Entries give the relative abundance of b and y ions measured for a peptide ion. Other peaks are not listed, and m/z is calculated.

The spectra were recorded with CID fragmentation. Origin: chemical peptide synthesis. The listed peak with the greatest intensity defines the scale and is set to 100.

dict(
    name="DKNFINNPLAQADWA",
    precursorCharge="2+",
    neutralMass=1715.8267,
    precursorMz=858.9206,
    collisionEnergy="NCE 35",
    mz_values=[276.134, 358.172, 391.161, 423.709, 462.198, 472.235, 505.241, 528.777, 590.257, 618.325, 628.325, 661.294, 663.844, 721.357, 732.367, 774.378, 801.407, 814.397, 846.410, 871.431, 943.463, 985.474, 1056.547, 1099.517, 1127.584, 1212.601, 1255.643, 1326.680, 1359.669, 1441.707, 1473.712],
    intensity_values=[6, 3, 4, 1, 7, 1, 7, 1, 21, 21, 6, 18, 5, 17, 16, 10, 15, 100, 17, 37, 4, 21, 35, 26, 39, 13, 33, 19, 4, 27, 5],
    annotation=["y2", "b3", "y3", "b7²⁺", "y4", "b8²⁺", "b4", "b9²⁺", "y5", "b5", "b11²⁺", "y6", "b12²⁺", "b13²⁺", "b6", "y7", "y14²⁺", "b14²⁺", "b7", "y8", "b8", "y9", "b9", "y10", "b10", "y11", "b11", "b12", "y12", "b13", "y13"]
)

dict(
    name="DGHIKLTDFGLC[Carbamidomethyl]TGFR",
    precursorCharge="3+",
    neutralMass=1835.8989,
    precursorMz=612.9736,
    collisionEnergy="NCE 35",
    mz_values=[310.115, 320.647, 322.187, 377.189, 379.209, 383.216, 405.700, 423.199, 440.730, 479.234, 480.257, 514.264, 536.748, 542.775, 551.294, 587.271, 599.317, 640.287, 643.814, 664.378, 679.332, 707.861, 729.856, 753.371, 758.367, 764.403, 765.425, 810.393, 831.901, 832.932, 880.452, 957.461, 1027.521, 1072.488, 1084.542, 1197.626],
    intensity_values=[12, 18, 8, 10, 24, 4, 7, 13, 19, 10, 56, 35, 4, 37, 9, 8, 50, 100, 5, 6, 29, 33, 14, 18, 6, 18, 10, 36, 3, 10, 9, 12, 8, 2, 10, 8],
    annotation=["b3", "y5²⁺", "y2", "y6²⁺", "y3", "b7²⁺", "y7²⁺", "b4", "b8²⁺", "y8²⁺", "y4", "b9²⁺", "y9²⁺", "b10²⁺", "b5", "y10²⁺", "b11²⁺", "y5", "y11²⁺", "b6", "b12²⁺", "y12²⁺", "b13²⁺", "y6", "b14²⁺", "y13²⁺", "b7", "y7", "b15²⁺", "y14²⁺", "b8", "y8", "b9", "y9", "b10", "b11"]
)

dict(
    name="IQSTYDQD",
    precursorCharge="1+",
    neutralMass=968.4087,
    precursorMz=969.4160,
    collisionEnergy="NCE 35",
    mz_values=[329.182, 377.130, 430.230, 540.194, 593.293, 641.241, 708.320, 728.273, 836.378, 856.332],
    intensity_values=[2, 7, 5, 28, 29, 25, 73, 100, 71, 7],
    annotation=["b3", "y3", "b4", "y4", "b5", "y5", "b6", "y6", "b7", "y7"]
)

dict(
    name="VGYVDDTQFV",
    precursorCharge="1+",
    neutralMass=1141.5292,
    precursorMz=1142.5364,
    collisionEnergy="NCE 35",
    mz_values=[534.256, 609.288, 649.283, 750.330, 823.383, 878.389, 986.447, 1025.457, 1043.468],
    intensity_values=[4, 2, 10, 12, 4, 40, 5, 100, 4],
    annotation=["b5", "y5", "b6", "b7", "y7", "b8", "y8", "b9", "y9"]
)

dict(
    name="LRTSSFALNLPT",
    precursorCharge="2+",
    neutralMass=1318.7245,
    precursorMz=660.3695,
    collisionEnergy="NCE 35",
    mz_values=[217.118, 270.192, 330.202, 438.751, 444.245, 458.272, 495.772, 545.304, 552.314, 557.329, 600.840, 603.828, 628.366, 692.373, 763.410, 775.435, 876.494, 990.537, 1050.547, 1103.621],
    intensity_values=[26, 2, 7, 2, 3, 2, 10, 2, 42, 5, 28, 5, 6, 4, 9, 2, 14, 19, 2, 100],
    annotation=["y2", "b2", "y3", "b8²⁺", "y4", "b4", "b9²⁺", "b5", "b10²⁺", "y5", "b11²⁺", "y11²⁺", "y6", "b6", "b7", "y7", "b8", "b9", "y10", "b10"]
)

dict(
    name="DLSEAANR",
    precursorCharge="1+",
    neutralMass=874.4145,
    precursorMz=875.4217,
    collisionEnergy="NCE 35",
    mz_values=[431.236, 516.230, 560.279, 587.267, 647.311, 760.395],
    intensity_values=[18, 2, 3, 3, 4, 100],
    annotation=["y4", "b5", "y5", "b6", "y6", "y7"]
)

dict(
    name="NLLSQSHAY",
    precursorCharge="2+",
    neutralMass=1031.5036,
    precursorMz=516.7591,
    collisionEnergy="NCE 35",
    mz_values=[182.081, 228.134, 253.118, 341.218, 390.177, 390.704, 403.196, 426.222, 428.250, 459.738, 477.209, 556.309, 605.268, 643.341, 692.300, 780.400, 805.384, 851.437],
    intensity_values=[8, 32, 3, 46, 5, 1, 6, 8, 5, 4, 12, 4, 9, 2, 83, 4, 100, 7],
    annotation=["y1", "b2", "y2", "b3", "y3", "b7²⁺", "y7²⁺", "b8²⁺", "b4", "y8²⁺", "y4", "b5", "y5", "b6", "y6", "b7", "y7", "b8"]
)

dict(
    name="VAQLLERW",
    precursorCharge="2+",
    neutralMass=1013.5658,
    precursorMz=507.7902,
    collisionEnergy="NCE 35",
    mz_values=[171.113, 205.097, 299.171, 302.166, 361.198, 405.745, 412.255, 422.737, 458.256, 490.241, 525.340, 603.325, 654.382, 716.409, 810.483, 844.468, 915.505],
    intensity_values=[11, 33, 43, 4, 36, 21, 38, 65, 4, 95, 46, 100, 15, 76, 81, 28, 6],
    annotation=["b2", "y1", "b3", "y4²⁺", "y2", "b7²⁺", "b4", "y6²⁺", "y7²⁺", "y3", "b5", "y4", "b6", "y5", "b7", "y6", "y7"]
)

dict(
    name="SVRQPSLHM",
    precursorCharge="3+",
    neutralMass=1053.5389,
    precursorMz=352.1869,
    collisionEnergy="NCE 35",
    mz_values=[150.058, 187.108, 236.137, 284.664, 287.117, 292.647, 328.180, 343.209, 400.201, 434.727, 453.251, 471.267, 484.261, 487.233, 584.286],
    intensity_values=[3, 19, 13, 4, 1, 27, 9, 16, 9, 100, 11, 16, 6, 5, 10],
    annotation=["y1", "b2", "b4²⁺", "b5²⁺", "y2", "y5²⁺", "b6²⁺", "b3", "y3", "y7²⁺", "b8²⁺", "b4", "y8²⁺", "y4", "y5"]
)

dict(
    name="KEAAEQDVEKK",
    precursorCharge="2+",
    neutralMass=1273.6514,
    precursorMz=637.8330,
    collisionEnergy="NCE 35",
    mz_values=[258.145, 275.208, 329.182, 386.677, 404.250, 473.746, 500.733, 509.264, 529.262, 564.780, 573.786, 618.346, 746.404, 871.416, 875.447, 946.484, 1000.458, 1017.521, 1128.553, 1146.564],
    intensity_values=[5, 8, 8, 4, 7, 7, 10, 29, 10, 44, 100, 10, 25, 10, 32, 23, 12, 18, 33, 15],
    annotation=["b2", "y2", "b3", "b7²⁺", "y3", "y8²⁺", "b9²⁺", "y9²⁺", "b5", "b10²⁺", "y10²⁺", "y5", "y6", "b8", "y7", "y8", "b9", "y9", "b10", "y10"]
)

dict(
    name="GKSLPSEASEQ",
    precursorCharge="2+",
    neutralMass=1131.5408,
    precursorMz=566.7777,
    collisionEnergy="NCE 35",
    mz_values=[186.124, 273.156, 276.119, 350.187, 363.151, 385.706, 386.240, 429.222, 434.188, 483.293, 493.743, 538.267, 650.263, 699.367, 747.316, 770.404, 857.436, 860.400, 947.432, 986.479],
    intensity_values=[3, 1, 4, 2, 10, 1, 55, 2, 15, 7, 16, 7, 8, 21, 100, 21, 13, 3, 8, 46],
    annotation=["b2", "b3", "y2", "b7²⁺", "y3", "b8²⁺", "b4", "b9²⁺", "y4", "b5", "b10²⁺", "y10²⁺", "y6", "b7", "y7", "b8", "b9", "y8", "y9", "b10"]
)